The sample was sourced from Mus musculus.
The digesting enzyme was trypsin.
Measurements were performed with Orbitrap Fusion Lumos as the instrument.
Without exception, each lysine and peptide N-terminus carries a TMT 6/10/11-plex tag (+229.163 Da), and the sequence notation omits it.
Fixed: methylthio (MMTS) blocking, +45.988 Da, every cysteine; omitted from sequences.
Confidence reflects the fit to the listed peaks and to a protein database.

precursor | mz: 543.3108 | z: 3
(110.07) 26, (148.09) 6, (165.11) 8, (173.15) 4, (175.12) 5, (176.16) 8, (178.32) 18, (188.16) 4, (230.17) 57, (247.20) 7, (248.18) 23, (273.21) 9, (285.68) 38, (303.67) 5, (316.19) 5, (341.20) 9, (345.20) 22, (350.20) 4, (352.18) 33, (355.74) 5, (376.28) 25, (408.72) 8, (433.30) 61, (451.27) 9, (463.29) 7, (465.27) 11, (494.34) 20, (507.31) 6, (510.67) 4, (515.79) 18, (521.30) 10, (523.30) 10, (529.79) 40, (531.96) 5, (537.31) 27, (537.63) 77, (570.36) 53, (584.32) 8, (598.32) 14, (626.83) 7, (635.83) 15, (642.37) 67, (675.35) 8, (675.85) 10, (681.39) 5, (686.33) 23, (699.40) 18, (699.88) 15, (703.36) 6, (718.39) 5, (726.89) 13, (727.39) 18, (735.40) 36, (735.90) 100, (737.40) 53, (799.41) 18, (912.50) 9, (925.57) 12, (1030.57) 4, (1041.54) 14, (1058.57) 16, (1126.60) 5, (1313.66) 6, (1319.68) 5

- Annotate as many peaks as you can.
  110.07 is immonium H; 230.17 is whole tag; 285.68 is y3++; 341.20 is y4-H2O++; 345.20 is b1+; 350.20 is y4++; 352.18 is b4++; 376.28 is y1+; 408.72 is b5++; 433.30 is y2+; 463.29 is y6++; 465.27 is b6++; 529.79 is b7++; 537.31 is parent-H2O+++; 537.63 is parent-NH3+++; 570.36 is y3+; 598.32 is b8++; 626.83 is b9++; 642.37 is y9++; 681.39 is y4-H2O+; 686.33 is b4-NH3+; 699.40 is y4+; 703.36 is b4+; 799.41 is b5-NH3+; 912.50 is b6-NH3+; 925.57 is y6+; 1030.57 is a7+; 1041.54 is b7-NH3+; 1058.57 is b7+

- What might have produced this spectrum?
  DSRDLLEHGK (99%)

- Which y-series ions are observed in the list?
  y1, y2, y3, y4, y6 and y9.

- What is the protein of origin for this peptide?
  Junctional sarcoplasmic reticulum protein 1 (Jsrp1, Q3MI48), residues 298 to 307.

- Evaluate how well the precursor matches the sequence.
  That is an error of +0.6 ppm, since the calculated m/z is 543.3104.